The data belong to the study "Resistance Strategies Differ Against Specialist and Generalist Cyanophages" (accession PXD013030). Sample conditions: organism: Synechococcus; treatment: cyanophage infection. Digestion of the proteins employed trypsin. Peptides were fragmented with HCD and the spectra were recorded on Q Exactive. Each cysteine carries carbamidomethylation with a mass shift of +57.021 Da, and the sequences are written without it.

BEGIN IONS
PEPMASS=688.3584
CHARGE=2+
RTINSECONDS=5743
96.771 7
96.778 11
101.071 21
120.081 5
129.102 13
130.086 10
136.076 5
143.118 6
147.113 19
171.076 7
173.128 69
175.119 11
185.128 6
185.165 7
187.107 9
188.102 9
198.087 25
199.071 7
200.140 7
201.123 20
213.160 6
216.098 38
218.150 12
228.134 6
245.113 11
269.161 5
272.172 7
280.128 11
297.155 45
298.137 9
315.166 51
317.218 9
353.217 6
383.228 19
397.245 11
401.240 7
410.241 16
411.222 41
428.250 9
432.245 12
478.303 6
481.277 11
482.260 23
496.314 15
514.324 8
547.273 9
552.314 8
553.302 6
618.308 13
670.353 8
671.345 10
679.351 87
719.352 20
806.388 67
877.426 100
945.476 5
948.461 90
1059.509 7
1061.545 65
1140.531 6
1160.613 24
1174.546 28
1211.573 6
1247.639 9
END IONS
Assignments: y1 at 147.113 | y2 at 218.150 | y3 at 317.218 | y4 at 432.245 | y5 at 547.273 | y6 at 618.308 | y7 at 719.352 | y8 at 806.388 | y9 at 877.426 | y10 at 948.461 | y11 at 1061.545 | y12 at 1160.613 | y13 at 1247.639 | b2 at 216.098 | b3 at 315.166 | b4 at 428.250 | y1-H2O at 129.102 | y1-NH3 at 130.086 | y2-H2O at 200.140 | y2-NH3 at 201.123 | b2-H2O at 198.087 | b2-NH3 at 199.071 | b3-H2O at 297.155 | b3-NH3 at 298.137 | b4-H2O at 410.241 | b4-NH3 at 411.222 | b5-H2O at 481.277 | b5-NH3 at 482.260 | b6-H2O at 552.314 | b6-NH3 at 553.302 | a1 at 101.071 | a2 at 188.102 | p-H2O++ at 679.351 | int LA at 185.128 | int VL-CO at 185.165 | int SV at 187.107 | int VL at 213.160
Ranked matches:
1. QSVLAASTADDVAK (confidence 99%)
Mods: none
Molecular formula: C57H98N16O23
Calculated mass: 1374.6991 Da
Share of listed intensity explained: 75%
Backbone bonds with an ion: 13 of 13
Neutral mass: 1374.702 Da
Residues the ladder does not order: none